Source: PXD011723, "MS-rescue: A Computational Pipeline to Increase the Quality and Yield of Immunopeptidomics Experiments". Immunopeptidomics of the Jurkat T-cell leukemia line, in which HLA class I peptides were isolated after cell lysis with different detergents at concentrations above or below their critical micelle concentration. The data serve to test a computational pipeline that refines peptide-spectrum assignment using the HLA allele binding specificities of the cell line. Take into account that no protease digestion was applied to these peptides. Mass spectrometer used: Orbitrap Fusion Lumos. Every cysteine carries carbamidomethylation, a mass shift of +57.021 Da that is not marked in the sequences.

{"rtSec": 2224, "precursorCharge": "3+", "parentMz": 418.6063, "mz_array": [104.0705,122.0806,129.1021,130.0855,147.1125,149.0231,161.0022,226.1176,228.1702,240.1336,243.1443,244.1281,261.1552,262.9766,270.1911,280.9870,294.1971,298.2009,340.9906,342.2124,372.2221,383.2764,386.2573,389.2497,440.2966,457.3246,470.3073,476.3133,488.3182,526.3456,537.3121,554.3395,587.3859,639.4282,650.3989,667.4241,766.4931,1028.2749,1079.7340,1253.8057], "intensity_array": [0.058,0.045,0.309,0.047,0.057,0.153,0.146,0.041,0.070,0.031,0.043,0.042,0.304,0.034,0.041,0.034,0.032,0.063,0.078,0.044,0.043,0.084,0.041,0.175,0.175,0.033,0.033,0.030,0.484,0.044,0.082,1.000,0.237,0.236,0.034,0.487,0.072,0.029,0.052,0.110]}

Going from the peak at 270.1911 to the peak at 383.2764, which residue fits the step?
Here the gap is 113.0853, a match for leucine or isoleucine (L/I) with its residue mass of 113.0841.

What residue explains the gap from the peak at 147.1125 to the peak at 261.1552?
The difference is 114.0427, which corresponds to asparagine (N), residue mass 114.0429.

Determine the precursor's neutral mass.
The expression (m/z − 1.00728) × 3 evaluates to 1252.797 Da.

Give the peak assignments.
* 147.1125 = y(1)
* 261.1552 = y(2)
* 389.2497 = y(3)
* 488.3182 = y(4)
* 587.3859 = y(5)
* 294.1971 = y(5) 2+
* 270.1911 = b(2)
* 383.2764 = b(3)
* 440.2966 = b(4)
* 554.3395 = b(5)
* 667.4241 = b(6)
* 766.4931 = b(7)
* 129.1021 = y(1)-H2O
* 130.0855 = y(1)-NH3
* 243.1443 = y(2)-H2O
* 244.1281 = y(2)-NH3
* 372.2221 = y(3)-NH3
* 470.3073 = y(4)-H2O
* 537.3121 = b(5)-NH3
* 650.3989 = b(6)-NH3
* 526.3456 = a(5)
* 639.4282 = a(6)
* 1253.8057 = p
* 228.1702 = int VK
* 342.2124 = int VKN

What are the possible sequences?
RLLGNLVVKNK
Confidence: 0.99
Alternatives: none close

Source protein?
Telomere length regulation protein TEL2 homolog (TELO2, Q9Y4R8), residues 283 to 293.